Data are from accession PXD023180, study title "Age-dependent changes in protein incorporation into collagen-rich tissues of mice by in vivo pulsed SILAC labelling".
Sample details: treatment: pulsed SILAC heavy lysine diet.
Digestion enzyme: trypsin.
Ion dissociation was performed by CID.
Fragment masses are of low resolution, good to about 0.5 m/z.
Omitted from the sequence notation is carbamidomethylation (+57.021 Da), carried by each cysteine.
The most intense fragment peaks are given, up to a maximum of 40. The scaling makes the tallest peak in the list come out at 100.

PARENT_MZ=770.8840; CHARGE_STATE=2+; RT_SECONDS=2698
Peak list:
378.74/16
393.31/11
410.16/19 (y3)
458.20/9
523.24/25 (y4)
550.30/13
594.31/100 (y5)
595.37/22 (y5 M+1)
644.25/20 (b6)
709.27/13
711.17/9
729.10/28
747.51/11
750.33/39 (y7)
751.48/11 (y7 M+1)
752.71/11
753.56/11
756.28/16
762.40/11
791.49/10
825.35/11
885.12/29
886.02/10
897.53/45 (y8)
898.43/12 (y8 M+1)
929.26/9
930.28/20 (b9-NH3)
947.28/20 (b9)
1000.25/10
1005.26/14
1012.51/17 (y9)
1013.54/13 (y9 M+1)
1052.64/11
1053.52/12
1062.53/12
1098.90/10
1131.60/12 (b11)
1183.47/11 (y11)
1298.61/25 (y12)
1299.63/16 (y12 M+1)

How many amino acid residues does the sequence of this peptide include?
It contains 14 residues.

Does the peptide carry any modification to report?
Yes (a heavy SILAC label on K14).

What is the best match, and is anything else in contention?
* IEDGNDFGVAIQEK[Label:13C(6)] | 99%

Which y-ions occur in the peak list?
y3, y4, y5, y7, y8, y9, y11 and y12.

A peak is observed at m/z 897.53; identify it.
m/z 897.53, ion y8, the last 8 residues (FGVAIQEK), charge 1+.

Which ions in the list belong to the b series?
b6, b9 and b11.

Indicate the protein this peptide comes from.
Proteasome activator complex subunit 2 (Psme2, P97372), residues 132 to 145.